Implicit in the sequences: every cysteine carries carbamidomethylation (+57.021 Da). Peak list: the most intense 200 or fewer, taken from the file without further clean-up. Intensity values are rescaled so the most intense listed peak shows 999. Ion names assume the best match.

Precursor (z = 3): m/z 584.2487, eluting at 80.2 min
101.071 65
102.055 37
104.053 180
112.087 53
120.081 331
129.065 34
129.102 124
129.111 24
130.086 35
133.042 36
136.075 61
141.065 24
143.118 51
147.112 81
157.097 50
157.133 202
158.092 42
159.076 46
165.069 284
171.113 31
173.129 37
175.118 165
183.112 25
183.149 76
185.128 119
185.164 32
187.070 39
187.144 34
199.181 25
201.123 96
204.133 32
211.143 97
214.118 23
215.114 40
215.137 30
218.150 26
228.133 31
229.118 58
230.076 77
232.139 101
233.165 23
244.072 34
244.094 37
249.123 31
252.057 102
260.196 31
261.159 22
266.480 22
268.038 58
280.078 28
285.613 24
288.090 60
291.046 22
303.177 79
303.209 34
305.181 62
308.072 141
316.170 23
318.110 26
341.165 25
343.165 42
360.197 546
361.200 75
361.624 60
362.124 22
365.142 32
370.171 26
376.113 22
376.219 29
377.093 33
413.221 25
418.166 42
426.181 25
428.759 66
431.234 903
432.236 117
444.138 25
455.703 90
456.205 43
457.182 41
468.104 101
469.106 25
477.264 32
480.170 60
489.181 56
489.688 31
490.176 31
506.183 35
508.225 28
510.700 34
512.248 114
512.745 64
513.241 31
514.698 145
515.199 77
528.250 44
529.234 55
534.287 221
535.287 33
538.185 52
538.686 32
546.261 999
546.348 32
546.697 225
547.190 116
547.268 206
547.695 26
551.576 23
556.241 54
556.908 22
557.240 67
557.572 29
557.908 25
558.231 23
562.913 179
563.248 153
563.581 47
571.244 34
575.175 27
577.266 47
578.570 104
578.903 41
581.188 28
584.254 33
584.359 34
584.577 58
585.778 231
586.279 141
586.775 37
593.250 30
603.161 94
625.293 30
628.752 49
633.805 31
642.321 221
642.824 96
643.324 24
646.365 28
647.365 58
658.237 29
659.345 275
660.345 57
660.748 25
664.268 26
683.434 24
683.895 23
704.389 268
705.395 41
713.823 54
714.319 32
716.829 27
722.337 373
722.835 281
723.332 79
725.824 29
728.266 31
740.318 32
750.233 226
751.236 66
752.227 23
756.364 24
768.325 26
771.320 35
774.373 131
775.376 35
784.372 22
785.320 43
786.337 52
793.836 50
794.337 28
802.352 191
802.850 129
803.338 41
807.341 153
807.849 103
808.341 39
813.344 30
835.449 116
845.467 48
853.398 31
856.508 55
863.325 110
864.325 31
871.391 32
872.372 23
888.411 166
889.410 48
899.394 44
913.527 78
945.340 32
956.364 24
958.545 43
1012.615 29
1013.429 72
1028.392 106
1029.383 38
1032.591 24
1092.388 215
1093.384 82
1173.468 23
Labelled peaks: none made
Best candidate: no peptide assigned
Neutral mass: 1749.724 Da

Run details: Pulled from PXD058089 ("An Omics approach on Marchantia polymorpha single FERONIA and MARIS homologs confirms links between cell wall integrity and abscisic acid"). Taxonomy: Marchantia polymorpha. Sample conditions: run type: fraction series; material: thallus with rhizoids; pooled conditions: Tak-1, Tak-2, Mpfer-1, Mpmri-1; extract: strong cation exchange fractionation; fraction: SCX fraction 6. Protease for the digest: trypsin. Instrument and fragmentation method: Q Exactive Plus, HCD.